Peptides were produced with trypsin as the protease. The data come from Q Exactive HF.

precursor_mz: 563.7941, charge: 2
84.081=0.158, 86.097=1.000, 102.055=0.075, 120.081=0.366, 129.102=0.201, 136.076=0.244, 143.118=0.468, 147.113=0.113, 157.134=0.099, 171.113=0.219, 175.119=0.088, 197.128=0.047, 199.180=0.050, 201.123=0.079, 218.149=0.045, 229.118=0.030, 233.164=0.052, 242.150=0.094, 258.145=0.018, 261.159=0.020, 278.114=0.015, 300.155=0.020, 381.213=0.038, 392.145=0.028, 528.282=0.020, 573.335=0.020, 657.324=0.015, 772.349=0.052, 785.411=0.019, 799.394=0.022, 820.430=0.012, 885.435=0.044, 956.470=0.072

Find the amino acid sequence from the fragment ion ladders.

The 2+ precursor at m/z 563.7941 corresponds to a neutral mass of 1125.574 Da.

The y series is read from the C-terminus and starts from water plus a proton (19.018):
y1 147.113: +128.095 = K
y2 218.149: +71.036 = A
y3 381.213: +163.064 = Y
y4 528.282: +147.069 = F
y5 657.324: +129.042 = E
y6 772.349: +115.025 = D
y7 885.435: +113.086 = L/I
y8 956.470: +71.035 = A
Intact peptide (MH+) less the final y ion: 170.11 = a gap that fits A + V, or G + L/I (order open)

The b series goes from the N-terminus, and its starting value is a proton (1.007):
b2 171.113: +170.106 = a gap that fits A + V, or G + L/I (order open)
b3 242.150: +71.037 = A

These steps get as far as [170.106]ALDEFYAK, leaving the gaps open. Leu and Ile weigh the same, so both are written L.

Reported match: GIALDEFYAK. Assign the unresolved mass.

GI weighs 170.106, for the gap of 170.106.
Whole peptide: calculated 1125.571 Da, measured 1125.574.

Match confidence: 0.99
Fragment assignments: 147.11: y1; 218.15: y2; 381.21: y3; 528.28: y4; 657.32: y5; 772.35: y6; 885.44: y7; 956.47: y8; 171.11: b2; 242.15: b3; 129.10: y1-18; 201.12: y2-17; 143.12: a2; 229.12: LD internal; 300.16: ALD internal; 392.15: DEF internal; 84.08: immonium K-17; 86.10: immonium L/I; 102.06: immonium E; 120.08: immonium F; 136.08: immonium Y